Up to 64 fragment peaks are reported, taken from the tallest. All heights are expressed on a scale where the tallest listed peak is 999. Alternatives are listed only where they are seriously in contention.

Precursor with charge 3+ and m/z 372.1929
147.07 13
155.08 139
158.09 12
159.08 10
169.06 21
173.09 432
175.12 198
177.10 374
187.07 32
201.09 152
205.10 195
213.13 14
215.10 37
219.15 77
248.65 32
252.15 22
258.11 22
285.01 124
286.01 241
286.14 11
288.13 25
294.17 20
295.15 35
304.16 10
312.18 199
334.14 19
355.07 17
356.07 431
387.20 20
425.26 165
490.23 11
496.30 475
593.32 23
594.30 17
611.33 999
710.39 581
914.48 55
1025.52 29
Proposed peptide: AEGFVDALHR
Estimated confidence: 0.99
PTMs: none | Theoretical neutral mass: 1113.5567 Da | Precursor error: +0.1 ppm | Explained intensity: 79% | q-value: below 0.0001 | Species: Mus musculus | Neutral mass: 1113.557 Da | Order not shown by the fragments: A1-E2
Identified fragments: 175.12 = y1; 312.18 = y2; 425.26 = y3; 213.13 = y3++; 496.30 = y4; 248.65 = y4++; 611.33 = y5; 710.39 = y6; 914.48 = y8; 201.09 = b2; 258.11 = b3; 158.09 = y1-NH3; 294.17 = y2-H2O; 295.15 = y2-NH3; 593.32 = y5-H2O; 594.30 = y5-NH3; 1025.52 = y9-H2O; 173.09 = a2; 159.08 = int EG-CO; 169.06 = int EG-H2O; 177.10 = int GF-CO; 187.07 = int EG; 205.10 = int GF; 215.10 = int VD; 286.14 = int VDA; 304.16 = int GFV; 334.14 = int EGF

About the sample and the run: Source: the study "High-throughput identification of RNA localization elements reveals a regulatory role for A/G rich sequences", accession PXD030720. Taxon: Mus musculus. Sample conditions: material: RNA pull-down eluate from differentiated neuronal cell lysate; extract: desthiobiotinylated RNA affinity purification. Enzymatic digestion was performed using trypsin. Acquisition instrument: Q Exactive HF. Fragment m/z values are singly charged equivalents where a charge could be assigned, and as recorded otherwise.